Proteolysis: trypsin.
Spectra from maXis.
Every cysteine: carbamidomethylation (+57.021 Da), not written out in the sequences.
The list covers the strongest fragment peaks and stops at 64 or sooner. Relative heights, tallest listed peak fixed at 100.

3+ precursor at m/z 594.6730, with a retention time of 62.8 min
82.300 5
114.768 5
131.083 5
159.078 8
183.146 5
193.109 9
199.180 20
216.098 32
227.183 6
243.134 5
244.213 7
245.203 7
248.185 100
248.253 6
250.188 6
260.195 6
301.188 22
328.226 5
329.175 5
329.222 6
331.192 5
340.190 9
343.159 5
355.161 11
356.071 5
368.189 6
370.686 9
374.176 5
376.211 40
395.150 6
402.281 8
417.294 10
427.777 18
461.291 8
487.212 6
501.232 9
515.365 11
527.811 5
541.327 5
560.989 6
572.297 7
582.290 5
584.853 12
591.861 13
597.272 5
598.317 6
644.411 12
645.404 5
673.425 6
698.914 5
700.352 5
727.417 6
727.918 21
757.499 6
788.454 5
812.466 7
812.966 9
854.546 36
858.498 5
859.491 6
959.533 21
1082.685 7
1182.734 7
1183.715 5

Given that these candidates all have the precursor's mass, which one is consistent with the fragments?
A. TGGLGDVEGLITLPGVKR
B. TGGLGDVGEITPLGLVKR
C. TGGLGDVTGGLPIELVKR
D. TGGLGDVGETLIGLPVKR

C.

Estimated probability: 99%
Marked peaks: a2+ 131.083; b2+ 159.078; b3+ 216.098; internal GLGD 343.159; b5-H2O+ 368.189; y3+ 402.281; y7++ 427.777; b6+ 501.232; y4+ 515.365; b7-H2O+ 582.290; y11++ 591.861; y5+ 644.411; y13++ 698.914; y14++ 727.417; y6+ 757.499; y16++ 812.466; y16++ iso1 812.966; y7+ 854.546; y11+ 1182.734